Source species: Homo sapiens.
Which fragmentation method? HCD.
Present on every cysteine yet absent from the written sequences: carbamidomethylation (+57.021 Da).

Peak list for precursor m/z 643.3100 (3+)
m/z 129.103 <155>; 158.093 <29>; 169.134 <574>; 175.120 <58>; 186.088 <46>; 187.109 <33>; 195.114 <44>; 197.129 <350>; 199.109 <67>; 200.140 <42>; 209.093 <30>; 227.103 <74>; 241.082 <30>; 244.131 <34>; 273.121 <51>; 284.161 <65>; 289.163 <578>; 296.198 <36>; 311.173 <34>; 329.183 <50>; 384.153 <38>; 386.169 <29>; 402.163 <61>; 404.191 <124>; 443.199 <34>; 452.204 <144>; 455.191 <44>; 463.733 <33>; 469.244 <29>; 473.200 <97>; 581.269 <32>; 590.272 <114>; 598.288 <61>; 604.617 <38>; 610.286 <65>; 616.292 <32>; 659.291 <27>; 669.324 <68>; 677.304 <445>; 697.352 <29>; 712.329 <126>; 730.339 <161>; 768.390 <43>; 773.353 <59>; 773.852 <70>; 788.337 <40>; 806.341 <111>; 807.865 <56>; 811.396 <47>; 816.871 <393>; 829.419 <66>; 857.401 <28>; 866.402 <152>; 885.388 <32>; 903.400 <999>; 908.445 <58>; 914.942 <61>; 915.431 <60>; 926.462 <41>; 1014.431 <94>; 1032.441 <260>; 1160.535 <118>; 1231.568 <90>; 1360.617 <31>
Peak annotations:
ion	m/z
y(1) +R	175.12
y(3) +GG	289.16
y(4) +D	404.19
y(5) +W	590.27
y(6) +S	677.30
y(7) +E	806.34
y(8) +P	903.40
y(8)^2	452.20
y(9) +E	1032.44
y(10) +K	1160.54
y(11) +A	1231.57
y(11)^2	616.29
y(12) +E	1360.62
y(14)^2 +GQ	773.35
y(15)^2 +S	816.87
y(16)^2 +V	866.40
y(17)^3 +P	610.29
b(2) +VP	197.13
b(3) +V	296.20
b(7)	697.35
b(8) +A	768.39
y(1)-NH3	158.09
y(6)-H2O	659.29
y(7)-H2O	788.34
y(8)-H2O	885.39
y(8)-H2O^2	443.20
y(9)-H2O	1014.43
y(15)-H2O^2	807.87
y(16)-H2O^2	857.40
a(2)	169.13
GQ internal	186.09
VS internal	187.11
EP-CO internal	199.11
AK internal	200.14
EP-H2O internal	209.09
EP internal	227.10
VSG internal	244.13
SGQ internal	273.12
PVS internal	284.16
EAK-H2O internal	311.17
EAK internal	329.18
GQEA internal	386.17
SGQE internal	402.16
PVSGQ internal	469.24
PVSGQE internal	598.29
y(14)^2 iso1	773.85
Match: VPVSGQEAKEPESWDGGR [almost certain]
Mods: none
Chemical formula: C82H126N24O30
Matched intensity: 83%
Order not shown by the fragments: G5-Q6